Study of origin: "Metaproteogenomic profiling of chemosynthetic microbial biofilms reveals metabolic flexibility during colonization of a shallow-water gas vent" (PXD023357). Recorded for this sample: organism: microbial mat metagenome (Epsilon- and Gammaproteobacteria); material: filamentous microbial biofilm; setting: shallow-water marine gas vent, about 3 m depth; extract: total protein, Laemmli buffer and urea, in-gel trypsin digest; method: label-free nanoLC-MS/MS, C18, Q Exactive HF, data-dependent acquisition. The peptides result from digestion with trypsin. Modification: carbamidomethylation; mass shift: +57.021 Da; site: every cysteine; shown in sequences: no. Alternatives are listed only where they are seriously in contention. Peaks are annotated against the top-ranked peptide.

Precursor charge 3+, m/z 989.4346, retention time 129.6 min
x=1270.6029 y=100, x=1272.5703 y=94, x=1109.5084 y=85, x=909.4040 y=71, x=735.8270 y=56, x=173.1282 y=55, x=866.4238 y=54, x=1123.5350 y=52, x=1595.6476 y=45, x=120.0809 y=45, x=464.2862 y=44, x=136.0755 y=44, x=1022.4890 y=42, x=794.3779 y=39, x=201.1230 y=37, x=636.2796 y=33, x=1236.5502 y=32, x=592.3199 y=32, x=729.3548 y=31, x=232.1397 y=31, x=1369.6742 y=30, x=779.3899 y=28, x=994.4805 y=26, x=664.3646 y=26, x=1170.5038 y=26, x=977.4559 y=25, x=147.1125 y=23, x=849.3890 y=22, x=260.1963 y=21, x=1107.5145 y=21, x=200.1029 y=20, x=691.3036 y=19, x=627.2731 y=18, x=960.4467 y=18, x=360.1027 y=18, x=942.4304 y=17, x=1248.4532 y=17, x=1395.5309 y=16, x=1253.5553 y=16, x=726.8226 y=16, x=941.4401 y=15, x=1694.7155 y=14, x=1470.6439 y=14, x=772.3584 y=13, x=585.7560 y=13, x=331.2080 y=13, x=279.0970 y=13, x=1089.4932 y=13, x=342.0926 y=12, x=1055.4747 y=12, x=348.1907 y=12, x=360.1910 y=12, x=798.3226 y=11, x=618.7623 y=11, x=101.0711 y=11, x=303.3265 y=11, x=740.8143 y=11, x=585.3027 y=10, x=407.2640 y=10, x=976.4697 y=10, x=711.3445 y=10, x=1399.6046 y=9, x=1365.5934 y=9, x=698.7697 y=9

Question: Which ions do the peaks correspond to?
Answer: Q immonium 101.0711, F immonium 120.0809, Y immonium 136.0755, y1 147.1125, a2 173.1282, b2 201.1230, y2 260.1963, int. YD 279.0970, int. EDD-H2O 342.0926, b3 348.1907, int. EDD 360.1027, y3 407.2640, y4 464.2862, y6 664.3646, b13^2+ 740.8143, b7 772.3584, y7 779.3899, b14^2+ 798.3226, y8-NH3 849.3890, y8 866.4238, b9-H2O 942.4304, b9 960.4467, y9-H2O 976.4697, y9-NH3 977.4559, y9 994.4805, b10-H2O 1089.4932, b10 1107.5145, y10 1109.5084, b11 1236.5502, y11 1272.5703, b12 1365.5934, b14 1595.6476, b15 1694.7155

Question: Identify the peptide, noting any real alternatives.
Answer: SLFSEAHSTFEEDDVYDQSDAEGFIK 99%

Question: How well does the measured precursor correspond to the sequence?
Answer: The error is +1.4 ppm, given a calculated m/z of 989.4332.